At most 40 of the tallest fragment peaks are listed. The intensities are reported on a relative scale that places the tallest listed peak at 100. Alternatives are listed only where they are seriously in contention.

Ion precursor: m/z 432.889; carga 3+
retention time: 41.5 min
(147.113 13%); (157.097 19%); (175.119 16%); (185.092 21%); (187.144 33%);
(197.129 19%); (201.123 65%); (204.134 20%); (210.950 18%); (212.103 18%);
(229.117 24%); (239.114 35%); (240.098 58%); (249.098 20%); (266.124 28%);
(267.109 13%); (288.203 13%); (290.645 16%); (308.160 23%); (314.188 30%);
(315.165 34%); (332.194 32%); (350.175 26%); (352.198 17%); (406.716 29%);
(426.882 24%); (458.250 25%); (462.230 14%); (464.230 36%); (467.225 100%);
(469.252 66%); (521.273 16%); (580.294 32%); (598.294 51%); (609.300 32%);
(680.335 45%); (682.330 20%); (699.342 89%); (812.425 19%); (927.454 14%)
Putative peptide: QQLDLTEHQGK
Confidence: 99%
Share of listed intensity explained: 68% | Bonds covered: 8 of 10 | Source protein: Golgin A3 (Golga3, D3ZLD5) | Residues the ladder does not order: Q1-L3
Annotated peaks:
- y(1), 147.11
- int LD-CO, 201.12
- y(2), 204.13
- int LD, 229.12
- b(2)-H2O, 239.11
- b(2)-NH3, 240.10
- int EH-H2O, 249.10
- int HQ, 266.12
- int EH, 267.11
- y(5)-H2O++, 290.65
- y(3)-NH3, 315.17
- y(3), 332.19
- y(6)++, 350.18
- b(3)-H2O, 352.20
- y(7)++, 406.72
- precursor-H2O+++, 426.88
- y(8)++, 464.23
- b(4)-H2O, 467.23
- y(4), 469.25
- y(5), 598.29
- y(6), 699.34
- y(7), 812.43
- y(8), 927.45

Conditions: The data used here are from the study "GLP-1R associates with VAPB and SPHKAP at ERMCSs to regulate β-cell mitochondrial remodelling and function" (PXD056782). Sample origin: Rattus norvegicus. Cleavage enzyme: trypsin. Fragmentation was carried out by HCD, with Q Exactive as the instrument.